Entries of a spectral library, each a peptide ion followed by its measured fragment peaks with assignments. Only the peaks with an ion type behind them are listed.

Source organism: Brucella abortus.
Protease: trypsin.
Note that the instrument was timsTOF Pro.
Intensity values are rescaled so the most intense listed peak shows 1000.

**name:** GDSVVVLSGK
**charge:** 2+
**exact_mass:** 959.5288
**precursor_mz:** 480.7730
mz | rel_int | annotation
----- | ----- | -----
260.089 | 128 | b(3)+
291.166 | 192 | y(3)+
312.228 | 86 | VVL internal
341.149 | 84 | b(4)-H2O+
385.242 | 72 | SVVV internal
404.250 | 152 | y(4)+
411.296 | 28 | VVVL internal
472.262 | 30 | precursor-NH3++
503.318 | 575 | y(5)+
584.379 | 109 | y(6)-H2O+
602.388 | 1000 | y(6)+
788.486 | 208 | y(8)+
Conf.: 99%

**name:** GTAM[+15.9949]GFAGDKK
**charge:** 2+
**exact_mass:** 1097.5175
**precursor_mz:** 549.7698
mz | rel_int | annotation
----- | ----- | -----
212.101 | 116 | b(3)-H2O+
275.211 | 123 | y(2)+
359.136 | 103 | b(4)-H2O+
434.170 | 52 | b(5)+
435.216 | 82 | y(8)++
447.256 | 208 | y(4)+
500.280 | 63 | y(5)-H2O+
517.247 | 177 | b(6)-CH4SO+
518.291 | 476 | y(5)+
540.760 | 260 | precursor-H2O++
665.367 | 194 | y(6)+
704.375 | 87 | y(7)-H2O+
722.386 | 1000 | y(7)+
760.327 | 117 | b(9)-CH4SO+
805.423 | 177 | y(8)-CH4SO+
852.394 | 150 | y(8)-NH3+
869.426 | 147 | y(8)+
940.464 | 768 | y(9)+
Conf.: 99%

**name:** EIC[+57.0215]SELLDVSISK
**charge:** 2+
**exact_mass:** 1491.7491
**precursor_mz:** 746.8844
mz | rel_int | annotation
----- | ----- | -----
215.140 | 141 | a(2)+
225.127 | 115 | b(2)-H2O+
377.111 | 251 | C[+57.0215]SE internal
385.153 | 232 | b(3)-H2O+
434.260 | 290 | y(4)+
490.195 | 317 | b(4)+
533.331 | 443 | y(5)+
601.233 | 92 | b(5)-H2O+
648.360 | 351 | y(6)+
732.322 | 87 | b(6)+
761.441 | 1000 | y(7)+
874.513 | 175 | y(8)+
1003.568 | 229 | y(9)+
1090.586 | 134 | y(10)+
1250.632 | 396 | y(11)+
Conf.: 99%